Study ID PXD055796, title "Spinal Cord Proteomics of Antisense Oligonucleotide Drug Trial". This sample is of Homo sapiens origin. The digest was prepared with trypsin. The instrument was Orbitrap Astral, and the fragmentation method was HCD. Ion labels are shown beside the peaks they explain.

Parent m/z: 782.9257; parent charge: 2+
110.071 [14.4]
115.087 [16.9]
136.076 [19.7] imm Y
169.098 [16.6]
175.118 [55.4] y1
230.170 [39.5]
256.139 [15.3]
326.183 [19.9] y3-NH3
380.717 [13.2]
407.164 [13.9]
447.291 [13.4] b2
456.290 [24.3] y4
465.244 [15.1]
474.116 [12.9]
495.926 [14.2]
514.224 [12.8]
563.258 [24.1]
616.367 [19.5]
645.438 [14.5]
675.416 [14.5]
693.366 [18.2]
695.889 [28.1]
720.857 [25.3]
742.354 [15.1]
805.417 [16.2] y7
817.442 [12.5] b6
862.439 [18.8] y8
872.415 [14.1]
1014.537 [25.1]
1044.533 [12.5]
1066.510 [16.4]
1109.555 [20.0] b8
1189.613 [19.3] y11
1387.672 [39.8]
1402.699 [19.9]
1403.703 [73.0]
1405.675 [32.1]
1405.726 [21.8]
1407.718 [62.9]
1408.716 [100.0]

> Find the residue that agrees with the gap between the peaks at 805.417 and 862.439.
Gap 57.022: glycine (G), residue mass 57.021.

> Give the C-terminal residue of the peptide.
That is arginine (R).

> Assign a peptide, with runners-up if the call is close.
{"[+304.2071]-AAQQGGYEIPAR": "confident, 99%"}

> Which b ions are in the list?
b2, b6 and b8.

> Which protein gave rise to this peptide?
Kinesin light chain 1 (KLC1, Q07866), residues 201 to 212; it is shared, with other genes numbering 2.

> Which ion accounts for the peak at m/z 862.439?
The ion y8 gives the peak at m/z 862.439; it corresponds to the last 8 residues (GGYEIPAR), charge 1+.

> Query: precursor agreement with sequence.
The error is +2.5 ppm relative to the theoretical m/z of 782.9238.